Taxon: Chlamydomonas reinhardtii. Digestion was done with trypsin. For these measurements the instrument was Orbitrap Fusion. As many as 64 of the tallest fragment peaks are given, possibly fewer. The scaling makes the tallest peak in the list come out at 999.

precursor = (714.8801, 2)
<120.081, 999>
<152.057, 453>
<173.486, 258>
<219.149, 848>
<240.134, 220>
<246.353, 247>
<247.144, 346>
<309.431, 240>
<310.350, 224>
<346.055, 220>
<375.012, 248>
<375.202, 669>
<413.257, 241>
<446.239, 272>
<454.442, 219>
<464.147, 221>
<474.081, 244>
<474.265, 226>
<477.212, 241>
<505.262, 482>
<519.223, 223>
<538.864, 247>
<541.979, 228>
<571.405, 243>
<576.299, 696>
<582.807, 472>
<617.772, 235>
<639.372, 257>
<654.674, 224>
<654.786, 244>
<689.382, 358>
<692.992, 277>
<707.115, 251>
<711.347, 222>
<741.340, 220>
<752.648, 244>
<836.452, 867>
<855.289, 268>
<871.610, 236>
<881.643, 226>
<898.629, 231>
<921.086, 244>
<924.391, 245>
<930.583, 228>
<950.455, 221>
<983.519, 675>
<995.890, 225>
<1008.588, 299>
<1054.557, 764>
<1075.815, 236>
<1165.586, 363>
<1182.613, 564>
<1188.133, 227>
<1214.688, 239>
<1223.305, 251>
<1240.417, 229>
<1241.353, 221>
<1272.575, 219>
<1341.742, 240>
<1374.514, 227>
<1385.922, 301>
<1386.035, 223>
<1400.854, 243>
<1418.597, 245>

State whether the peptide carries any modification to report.
The answer is no.

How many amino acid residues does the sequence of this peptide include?
12 residues long.

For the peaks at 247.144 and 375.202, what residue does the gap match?
Measured gap 128.058 versus residue mass 128.059: a match to glutamine (Q).

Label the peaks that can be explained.
505.262: y_4
576.299: y_5
689.382: y_6
836.452: y_7
983.519: y_8
1054.557: y_9
1182.613: y_10
247.144: b_2
375.202: b_3
446.239: b_4
1165.586: y_10-NH3
582.807: y_10-H2O++
219.149: a_2
120.081: F immonium

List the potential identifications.
* FVQAFFLATQEK (confidence 99%)